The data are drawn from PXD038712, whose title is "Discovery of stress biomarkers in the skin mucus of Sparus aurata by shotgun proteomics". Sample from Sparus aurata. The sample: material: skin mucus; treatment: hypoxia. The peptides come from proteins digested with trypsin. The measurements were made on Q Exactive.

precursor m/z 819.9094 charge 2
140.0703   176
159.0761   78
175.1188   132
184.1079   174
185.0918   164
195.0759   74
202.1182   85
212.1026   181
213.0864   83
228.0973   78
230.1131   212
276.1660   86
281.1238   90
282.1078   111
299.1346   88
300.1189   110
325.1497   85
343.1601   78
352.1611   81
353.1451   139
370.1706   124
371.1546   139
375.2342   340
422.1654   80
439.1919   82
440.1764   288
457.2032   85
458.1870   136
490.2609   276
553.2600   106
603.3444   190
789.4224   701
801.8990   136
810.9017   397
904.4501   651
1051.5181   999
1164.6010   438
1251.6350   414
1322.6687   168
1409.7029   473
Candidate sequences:
  QTSASLFDWIDVTR | very strong
Molecular formula: C73H111N19O24 | Mass error: -0.4 ppm | Source protein: Desmoplakin b (LOC115591463, A0A671W225) | Location: 988-1001 | Order not fixed by the main ion series: Q1-T2
Peak labels:
mz,ion
175.12,y1
276.17,y2
375.23,y3
490.26,y4
603.34,y5
789.42,y6
904.45,y7
1051.52,y8
1164.60,y9
1251.64,y10
1322.67,y11
1409.70,y12
230.11,b2
212.10,b2-18
213.09,b2-17
299.13,b3-18
300.12,b3-17
370.17,b4-18
371.15,b4-17
457.20,b5-18
458.19,b5-17
202.12,a2
810.90,precursor-18^2
159.08,int. SA